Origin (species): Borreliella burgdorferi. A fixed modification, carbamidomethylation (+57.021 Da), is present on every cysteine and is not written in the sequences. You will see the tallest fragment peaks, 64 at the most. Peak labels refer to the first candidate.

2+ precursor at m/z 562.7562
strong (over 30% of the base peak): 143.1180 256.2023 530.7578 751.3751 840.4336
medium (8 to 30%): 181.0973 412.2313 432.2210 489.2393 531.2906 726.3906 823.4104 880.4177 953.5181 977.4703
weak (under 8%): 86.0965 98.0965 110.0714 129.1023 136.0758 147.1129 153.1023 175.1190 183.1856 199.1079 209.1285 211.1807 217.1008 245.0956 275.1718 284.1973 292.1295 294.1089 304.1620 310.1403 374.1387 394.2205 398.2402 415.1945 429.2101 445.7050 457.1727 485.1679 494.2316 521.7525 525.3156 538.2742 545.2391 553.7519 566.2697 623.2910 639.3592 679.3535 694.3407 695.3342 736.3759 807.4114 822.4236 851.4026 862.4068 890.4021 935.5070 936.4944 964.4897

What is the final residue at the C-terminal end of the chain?
Arginine, R.

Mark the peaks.
175.1190 -> y1, 304.1620 -> y2, 432.2210 -> y3, 531.2906 -> y4, 751.3751 -> y6, 880.4177 -> y7, 977.4703 -> y8, 489.2393 -> y8^2+, 245.0956 -> b2, 374.1387 -> b3, 415.1945 -> y3-NH3, 862.4068 -> y7-H2O, 181.0973 -> b2-CH4SO, 310.1403 -> b3-CH4SO, 217.1008 -> a2, 530.7578 -> p-CH4SO^2+, 553.7519 -> p-H2O^2+, 136.0758 -> imm(Y)

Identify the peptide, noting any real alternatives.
{"M(ox)PEGYVQER": 0.99}

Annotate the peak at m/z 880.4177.
m/z 880.4177 is assigned as y7, that is, the last 7 residues (EGYVQER), charge 1+.

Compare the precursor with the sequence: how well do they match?
m/z calculated: 562.7557. Resulting error: +0.9 ppm.

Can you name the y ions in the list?
y1, y2, y3, y4, y6, y7 and y8.

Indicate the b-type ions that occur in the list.
b2 and b3.